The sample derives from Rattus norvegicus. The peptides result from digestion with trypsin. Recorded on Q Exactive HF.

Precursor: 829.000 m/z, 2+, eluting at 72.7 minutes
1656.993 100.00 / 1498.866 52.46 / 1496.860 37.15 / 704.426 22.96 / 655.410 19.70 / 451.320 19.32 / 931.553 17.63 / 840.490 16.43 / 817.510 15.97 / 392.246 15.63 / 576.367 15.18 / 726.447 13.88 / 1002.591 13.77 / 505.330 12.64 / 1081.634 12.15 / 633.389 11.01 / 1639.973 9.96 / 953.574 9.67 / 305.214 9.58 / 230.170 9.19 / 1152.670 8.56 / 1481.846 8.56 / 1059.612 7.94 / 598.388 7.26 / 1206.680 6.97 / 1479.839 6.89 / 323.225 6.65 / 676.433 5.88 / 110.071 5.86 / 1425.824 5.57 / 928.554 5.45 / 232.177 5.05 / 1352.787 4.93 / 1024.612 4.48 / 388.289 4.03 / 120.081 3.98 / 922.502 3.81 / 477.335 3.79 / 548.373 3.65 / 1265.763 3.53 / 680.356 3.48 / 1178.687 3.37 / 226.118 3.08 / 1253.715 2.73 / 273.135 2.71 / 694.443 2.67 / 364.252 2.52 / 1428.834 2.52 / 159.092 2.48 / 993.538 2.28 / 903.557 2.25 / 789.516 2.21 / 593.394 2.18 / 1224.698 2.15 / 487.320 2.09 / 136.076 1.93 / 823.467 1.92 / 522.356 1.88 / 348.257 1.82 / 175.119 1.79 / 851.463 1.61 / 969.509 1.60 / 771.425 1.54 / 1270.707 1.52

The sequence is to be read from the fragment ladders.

Neutral mass 1655.985 Da (precursor m/z 829.000, 2+).

In the y series, reading runs from the C-terminus and begins at water plus a proton (19.018):
y1 451.320: +432.302 = K(+304.21)
y2 598.388: +147.068 = F
y3 655.410: +57.022 = G
y4 726.447: +71.037 = A
y5 840.490: +114.043 = N
y6 953.574: +113.084 = L/I
y7 1024.612: +71.038 = A
y8 1081.634: +57.022 = G
y9 1152.670: +71.036 = A
y10 1265.763: +113.093 = L/I
What is left from the last y ion to MH+: 391.23 = S with the terminal +304.21

Series: b; read from: N-terminus; start: a proton (1.007):
b1 392.246: +391.239 = S with the terminal +304.21
b2 505.330: +113.084 = L/I
b3 576.367: +71.037 = A
b4 633.389: +57.022 = G
b5 704.426: +71.037 = A
b6 817.510: +113.084 = L/I
b7 931.553: +114.043 = N
b8 1002.591: +71.038 = A
b9 1059.612: +57.021 = G
b10 1206.680: +147.068 = F
Interval from the last b ion to the full peptide (MH+ less H2O): 432.30 = K(+304.21)

The peptide [TMTpro]-SLAGALNAGFK[TMTpro] is the match, with a theoretical mass of 1655.986 Da. The steps do not tell L from I, so the letters chosen there are not shown by the ladders.

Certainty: high
Fragment matches: 120.081 [immonium F]; 305.214 [whole tag]; 364.252 [a(1)]; 392.246 [b(1)]; 451.320 [y(1)]; 477.335 [a(2)]; 487.320 [b(2)-H2O]; 505.330 [b(2)]; 548.373 [a(3)]; 576.367 [b(3)]; 598.388 [y(2)]; 633.389 [b(4)]; 655.410 [y(3)]; 676.433 [a(5)]; 704.426 [b(5)]; 726.447 [y(4)]; 789.516 [a(6)]; 817.510 [b(6)]; 823.467 [y(5)-NH3]; 840.490 [y(5)]; 903.557 [a(7)]; 931.553 [b(7)]; 953.574 [y(6)]; 1002.591 [b(8)]; 1024.612 [y(7)]; 1059.612 [b(9)]; 1081.634 [y(8)]; 1152.670 [y(9)]; 1178.687 [a(10)]; 1206.680 [b(10)]; 1265.763 [y(10)]; 1656.993 [p]